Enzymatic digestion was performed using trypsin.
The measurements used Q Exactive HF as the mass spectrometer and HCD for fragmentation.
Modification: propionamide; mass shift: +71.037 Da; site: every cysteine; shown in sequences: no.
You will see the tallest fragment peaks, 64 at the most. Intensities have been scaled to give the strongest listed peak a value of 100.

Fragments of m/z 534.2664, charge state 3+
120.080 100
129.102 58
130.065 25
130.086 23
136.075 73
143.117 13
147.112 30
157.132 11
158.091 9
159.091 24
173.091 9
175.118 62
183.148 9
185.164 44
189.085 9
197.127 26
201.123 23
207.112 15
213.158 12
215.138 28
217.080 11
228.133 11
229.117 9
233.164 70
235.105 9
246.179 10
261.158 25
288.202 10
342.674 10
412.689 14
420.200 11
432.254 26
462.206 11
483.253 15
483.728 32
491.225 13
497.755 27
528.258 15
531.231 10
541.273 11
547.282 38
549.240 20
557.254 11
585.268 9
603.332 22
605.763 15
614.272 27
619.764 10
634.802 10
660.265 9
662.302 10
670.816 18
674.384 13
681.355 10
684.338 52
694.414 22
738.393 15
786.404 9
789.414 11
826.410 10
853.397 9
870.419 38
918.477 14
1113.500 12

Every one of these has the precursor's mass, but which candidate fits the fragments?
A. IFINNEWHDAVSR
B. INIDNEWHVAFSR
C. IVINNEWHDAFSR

IFINNEWHDAVSR (A).

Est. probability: 0.99
Peak identities:
- F immonium, 120.080
- a2, 233.164
- y1, 175.118
- y6, 684.338
- y7, 870.419
- y5, 547.282
- y10++, 614.272
- y4, 432.254
- b2, 261.158
- W immonium, 159.091
- y11++, 670.816
- y10-NH3++, 605.763
- parent-H2O+++, 528.258
- y8-H2O++, 491.225
- y9, 1113.500
- y9++, 557.254
- int. IN, 228.133
- y6++, 342.674
- y11-NH3++, 662.302
- y7-NH3, 853.397
- y1-NH3, 158.091
- b9++, 585.268